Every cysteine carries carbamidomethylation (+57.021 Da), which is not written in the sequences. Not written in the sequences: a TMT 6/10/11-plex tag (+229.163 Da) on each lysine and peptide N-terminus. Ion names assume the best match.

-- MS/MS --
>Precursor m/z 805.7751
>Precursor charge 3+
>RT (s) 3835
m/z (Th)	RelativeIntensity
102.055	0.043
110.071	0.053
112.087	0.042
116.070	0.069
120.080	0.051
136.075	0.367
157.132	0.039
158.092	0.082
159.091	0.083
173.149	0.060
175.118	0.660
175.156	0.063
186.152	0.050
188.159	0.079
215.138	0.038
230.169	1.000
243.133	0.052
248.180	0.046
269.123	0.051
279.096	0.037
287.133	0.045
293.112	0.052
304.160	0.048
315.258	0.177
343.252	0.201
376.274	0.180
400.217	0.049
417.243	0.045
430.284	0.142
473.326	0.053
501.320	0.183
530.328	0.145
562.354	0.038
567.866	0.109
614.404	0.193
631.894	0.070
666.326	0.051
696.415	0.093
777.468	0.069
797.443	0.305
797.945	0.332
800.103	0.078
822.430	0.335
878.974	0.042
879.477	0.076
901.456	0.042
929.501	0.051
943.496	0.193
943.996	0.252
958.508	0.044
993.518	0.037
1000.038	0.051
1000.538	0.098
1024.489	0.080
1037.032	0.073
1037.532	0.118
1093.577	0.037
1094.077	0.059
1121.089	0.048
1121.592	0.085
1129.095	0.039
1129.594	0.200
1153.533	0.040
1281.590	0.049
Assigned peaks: y1 175.12, y2 304.16, y3 417.24, y4 530.33, y6 822.43, y8 1024.49, y9 1153.53, y10 1281.59, y12^2+ 901.46, y14^2+ 993.52, y15^2+ 1037.03, b1 343.25, b2 430.28, b3 501.32, b4 614.40, b5 777.47, b6^2+ 567.87, b7^2+ 631.89, b8^2+ 696.42, b10^2+ 797.44, b11^2+ 878.97, b12^2+ 943.50, b13^2+ 1000.04, y1-NH3 158.09, y2-NH3 287.13, y3-NH3 400.22, a1 315.26, a3 473.33, p-NH3^3+ 800.10, int EI-CO 215.14, int EI 243.13, int DY 279.10, int YE 293.11, imm(E) 102.06, imm(R-NH3) 112.09, imm(Y) 136.08, intact tag 230.17, b10^2+ M+1 797.95, b11^2+ M+1 879.48, b12^2+ M+1 944.00, b13^2+ M+1 1000.54, y15^2+ M+1 1037.53
Ranking:
- LSALYKQESDYEILER: 99%
Modified residues: only the fixed ones
Formula: C103[13C]8H177N23[15N]2O34
Precursor error: -2.7 ppm
Matched intensity: 81%
Bond coverage: 14 of 15
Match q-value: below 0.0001
Protein match: Isoleucine--tRNA ligase, cytoplasmic (Iars1, Q8BU30)
Organism: Mus musculus
Precursor neutral mass: 2414.303 Da

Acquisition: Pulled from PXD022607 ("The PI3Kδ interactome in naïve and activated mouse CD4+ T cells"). Material from Mus musculus was analysed. Conditions of this sample: material: CD4+ T cell blasts; extract: streptavidin affinity purification; mixed: p110δ-AviTag vs control pull-down, unstimulated vs TCR-stimulated. Protease used: trypsin. These are HCD spectra acquired on Q Exactive Plus.